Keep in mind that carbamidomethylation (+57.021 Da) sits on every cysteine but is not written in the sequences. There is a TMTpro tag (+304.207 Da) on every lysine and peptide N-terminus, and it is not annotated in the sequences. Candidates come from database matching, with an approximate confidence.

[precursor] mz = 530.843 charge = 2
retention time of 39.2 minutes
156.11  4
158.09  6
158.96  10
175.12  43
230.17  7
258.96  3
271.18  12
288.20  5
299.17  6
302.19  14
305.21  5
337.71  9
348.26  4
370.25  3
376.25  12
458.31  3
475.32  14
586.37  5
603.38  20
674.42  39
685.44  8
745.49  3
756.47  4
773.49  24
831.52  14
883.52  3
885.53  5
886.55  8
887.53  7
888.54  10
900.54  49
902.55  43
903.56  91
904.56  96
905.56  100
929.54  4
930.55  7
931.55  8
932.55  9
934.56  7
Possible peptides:
* AVQAVLR	0.99
Calculated mass: 1059.6725 Da
Precursor neutral mass: 1059.671 Da
Order not shown by the fragments: none
Peak assignments: y1+ 175.12; b4+ 674.42; b5+ 773.49; b3+ 603.38; b2+ 475.32; b1+ 376.25; y2-NH3+ 271.18; y6+ 685.44; y1-NH3+ 158.09; internal VQA 299.17; y2+ 288.20; y5+ 586.37; tag ion 305.21; a1+ 348.26; y3-NH3+ 370.25; y4+ 458.31; a5+ 745.49

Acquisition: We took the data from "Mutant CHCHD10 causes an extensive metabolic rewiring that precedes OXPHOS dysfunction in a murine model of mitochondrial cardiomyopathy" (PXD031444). Source species: Mus musculus. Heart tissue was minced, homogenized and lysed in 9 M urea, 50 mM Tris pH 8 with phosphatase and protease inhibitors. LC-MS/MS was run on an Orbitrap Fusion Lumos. Experimental condition: material: heart. The protease used was trypsin. MS/MS on Orbitrap Fusion Lumos, fragmentation by HCD.